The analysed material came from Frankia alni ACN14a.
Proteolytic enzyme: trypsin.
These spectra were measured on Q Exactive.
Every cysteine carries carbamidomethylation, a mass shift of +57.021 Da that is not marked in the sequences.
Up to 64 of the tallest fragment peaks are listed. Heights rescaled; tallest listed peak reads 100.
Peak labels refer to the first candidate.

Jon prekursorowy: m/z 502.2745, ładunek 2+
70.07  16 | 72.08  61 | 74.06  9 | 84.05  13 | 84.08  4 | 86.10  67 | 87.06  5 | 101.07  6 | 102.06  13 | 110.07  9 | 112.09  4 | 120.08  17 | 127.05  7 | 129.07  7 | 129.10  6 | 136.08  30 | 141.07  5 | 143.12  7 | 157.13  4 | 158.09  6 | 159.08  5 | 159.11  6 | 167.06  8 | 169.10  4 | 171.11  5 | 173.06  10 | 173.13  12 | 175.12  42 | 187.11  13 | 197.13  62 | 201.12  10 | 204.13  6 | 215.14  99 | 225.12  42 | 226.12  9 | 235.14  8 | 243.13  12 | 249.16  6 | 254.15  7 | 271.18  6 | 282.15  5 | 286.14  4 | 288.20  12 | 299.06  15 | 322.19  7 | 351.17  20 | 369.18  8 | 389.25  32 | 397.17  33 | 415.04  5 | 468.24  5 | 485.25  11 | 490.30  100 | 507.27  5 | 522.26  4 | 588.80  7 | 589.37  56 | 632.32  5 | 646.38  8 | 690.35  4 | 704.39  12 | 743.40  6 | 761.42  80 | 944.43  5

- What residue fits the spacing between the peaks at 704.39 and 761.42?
  A difference of 57.03 is observed; it matches glycine (G), residue mass 57.02.

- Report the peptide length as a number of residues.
  Number of residues: 9.

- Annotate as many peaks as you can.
  175.12 (y1), 288.20 (y2), 389.25 (y3), 490.30 (y4), 589.37 (y5), 704.39 (y6), 761.42 (y7), 243.13 (b2), 158.09 (y1-17), 271.18 (y2-17), 743.40 (y7-18), 225.12 (b2-18), 282.15 (b3-18), 397.17 (b4-18), 102.06 (a1), 215.14 (a2), 143.12 (LG-28 internal), 171.11 (LG internal), 173.06 (GD internal), 173.13 (VT-28 internal), 201.12 (VT internal), 286.14 (LGD internal), 72.08 (imm V), 74.06 (imm T), 84.05 (imm E-18), 86.10 (imm L/I), 112.09 (imm R-17)

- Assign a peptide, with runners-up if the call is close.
  ELGDVTTLR (99%)